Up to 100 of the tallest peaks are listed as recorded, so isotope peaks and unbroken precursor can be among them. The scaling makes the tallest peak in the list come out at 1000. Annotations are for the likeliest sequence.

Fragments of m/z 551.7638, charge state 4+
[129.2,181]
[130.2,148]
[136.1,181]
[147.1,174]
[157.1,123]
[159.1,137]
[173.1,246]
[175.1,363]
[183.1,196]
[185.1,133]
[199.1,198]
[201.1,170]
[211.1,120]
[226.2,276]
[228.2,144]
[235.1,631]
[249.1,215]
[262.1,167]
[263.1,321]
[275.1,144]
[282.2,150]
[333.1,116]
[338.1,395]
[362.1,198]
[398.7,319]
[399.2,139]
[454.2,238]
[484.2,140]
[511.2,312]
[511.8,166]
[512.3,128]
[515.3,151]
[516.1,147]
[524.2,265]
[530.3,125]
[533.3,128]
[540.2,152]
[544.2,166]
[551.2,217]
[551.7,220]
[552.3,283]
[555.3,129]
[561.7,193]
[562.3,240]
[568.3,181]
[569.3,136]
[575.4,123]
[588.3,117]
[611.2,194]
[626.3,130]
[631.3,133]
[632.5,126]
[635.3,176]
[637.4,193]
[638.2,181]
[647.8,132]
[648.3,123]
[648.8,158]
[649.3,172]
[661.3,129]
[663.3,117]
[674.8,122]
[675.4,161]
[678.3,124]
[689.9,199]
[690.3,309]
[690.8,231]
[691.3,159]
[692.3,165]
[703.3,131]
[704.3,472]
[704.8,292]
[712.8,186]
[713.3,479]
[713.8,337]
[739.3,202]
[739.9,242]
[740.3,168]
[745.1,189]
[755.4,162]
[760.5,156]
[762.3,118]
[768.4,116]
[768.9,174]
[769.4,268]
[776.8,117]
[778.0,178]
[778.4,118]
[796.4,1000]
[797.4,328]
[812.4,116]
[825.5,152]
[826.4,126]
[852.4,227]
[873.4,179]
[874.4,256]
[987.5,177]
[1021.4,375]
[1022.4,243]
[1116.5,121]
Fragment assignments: 175.1 y1 +R, 338.1 y2 +Y, 796.4 y6, 398.7 y6²⁺, 1021.4 y8 +PQ, 511.2 y8²⁺, 561.7 y9²⁺ +T, 635.3 y10²⁺ +F, 692.3 y11²⁺ +N, 263.1 b2 +DF, 362.1 b3 +V, 661.3 b6 +VTV, 704.8 b12²⁺, 157.1 y1-H2O, 778.4 y6-H2O, 235.1 a2, 544.2 b5-H2O or y4-H2O, 562.3 y4 or b5, 136.1 imm Y, 797.4 y6+i, 1022.4 y8+i
Candidate sequences:
* DFVVTVC(+57.02)NFTPQPHSHYR (99%)
Mods: carbamidomethylation on C7 | Formula: C99H142N28O28S | Intensity explained: 31% | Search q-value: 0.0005 | Protein: 1,4-alpha-glucan branching enzyme GlgB (glgB, Q114I1) | Species: Trichodesmium erythraeum | Order taken from the database: D1-F2, V4-V6, P11-Q12, P13-H16

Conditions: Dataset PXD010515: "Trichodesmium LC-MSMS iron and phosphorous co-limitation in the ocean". This one is from Trichodesmium erythraeum IMS101. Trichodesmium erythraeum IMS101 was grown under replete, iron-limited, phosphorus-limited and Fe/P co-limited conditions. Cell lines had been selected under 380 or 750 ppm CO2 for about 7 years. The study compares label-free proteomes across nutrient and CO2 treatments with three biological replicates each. Sample details: strain: IMS101. Proteolytic enzyme: trypsin. These spectra were measured on Orbitrap Fusion. MS2 resolution: low (0.5 m/z tolerance).